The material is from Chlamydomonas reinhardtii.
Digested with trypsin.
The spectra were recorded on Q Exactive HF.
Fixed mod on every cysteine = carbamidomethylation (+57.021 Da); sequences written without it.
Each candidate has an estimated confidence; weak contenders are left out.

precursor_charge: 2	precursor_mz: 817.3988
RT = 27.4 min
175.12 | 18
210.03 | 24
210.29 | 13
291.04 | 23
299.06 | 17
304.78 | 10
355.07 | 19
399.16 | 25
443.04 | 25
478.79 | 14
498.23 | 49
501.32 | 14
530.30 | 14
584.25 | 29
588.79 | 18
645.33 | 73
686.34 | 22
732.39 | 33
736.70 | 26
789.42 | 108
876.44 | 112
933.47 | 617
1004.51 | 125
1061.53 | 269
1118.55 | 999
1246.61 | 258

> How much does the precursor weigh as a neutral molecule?
Result 1632.783 Da; calc: (m/z − 1.00728) × 2.

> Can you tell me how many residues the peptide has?
Residues: 21.

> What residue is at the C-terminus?
Arginine, symbol R.

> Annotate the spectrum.
y14+ at 1118.55, y11+ at 933.47, y13+ at 1061.53, y16+ at 1246.61, y12+ at 1004.51, y10+ at 876.44, y9+ at 789.42, b7-H2O+ at 498.23, y8+ at 732.39, y1+ at 175.12, y5+ at 501.32

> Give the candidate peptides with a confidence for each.
VGSGSGAGGAGSGSGSGGVLR (prob. 0.99)

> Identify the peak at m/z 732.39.
m/z 732.39 is y8+: the last 8 residues (SGSGGVLR), charge 1+.

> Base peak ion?
Ion y14+ is the peak at m/z 1118.55: the last 14 residues (GGAGSGSGSGGVLR), charge 1+.

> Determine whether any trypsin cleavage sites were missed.
No missed cleavages.